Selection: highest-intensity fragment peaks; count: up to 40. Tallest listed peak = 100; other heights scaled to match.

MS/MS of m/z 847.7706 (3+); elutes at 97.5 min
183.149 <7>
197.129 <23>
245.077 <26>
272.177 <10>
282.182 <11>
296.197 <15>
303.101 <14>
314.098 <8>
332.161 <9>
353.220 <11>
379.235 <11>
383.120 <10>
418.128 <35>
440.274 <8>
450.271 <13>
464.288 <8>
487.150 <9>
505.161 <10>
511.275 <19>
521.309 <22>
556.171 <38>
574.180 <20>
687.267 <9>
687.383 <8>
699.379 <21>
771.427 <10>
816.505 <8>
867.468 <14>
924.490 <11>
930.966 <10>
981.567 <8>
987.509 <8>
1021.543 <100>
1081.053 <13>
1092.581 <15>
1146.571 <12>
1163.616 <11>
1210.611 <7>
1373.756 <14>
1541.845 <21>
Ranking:
1. [Acetyl]-MEDSSLPVVPAPIAAPGPAPSATAPR [90%]
Modifications: acetylation on the N-terminus
Calculated mass: 2540.2945 Da
Precursor error: -1.8 ppm
Bond coverage: 11 of 25
Taxon: Mus musculus
Observed mass: 2540.290 Da
Order taken from the database: M1-E2, S5-V9, P10-A11, P12-I13, P18-A19, P20-R26
Matched peaks: 699.379 y7; 867.468 y9; 924.490 y10; 1021.543 y11; 511.275 y11++; 1092.581 y12; 1163.616 y13; 1373.756 y15; 687.383 y15++; 1541.845 y17; 771.427 y17++; 303.101 b2; 418.128 b3; 505.161 b4; 487.150 b4-H2O; 574.180 b5-H2O; 687.267 b6-H2O; 197.129 int(PV); 245.077 int(ED); 282.182 int(API); 296.197 int(PVV); 353.220 int(APIA); 379.235 int(PAPI); 450.271 int(PAPIA); 464.288 int(PVVPA); 521.309 int(PAPIAA)

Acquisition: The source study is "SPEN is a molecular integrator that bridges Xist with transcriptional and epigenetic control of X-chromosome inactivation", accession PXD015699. The sample material stems from Mus musculus. The sample: material: nuclear extract; extract: GFP-trap immunoprecipitate. Enzymatic digestion was performed using trypsin. Tandem mass spectra were obtained on Q Exactive HF-X by means of HCD fragmentation.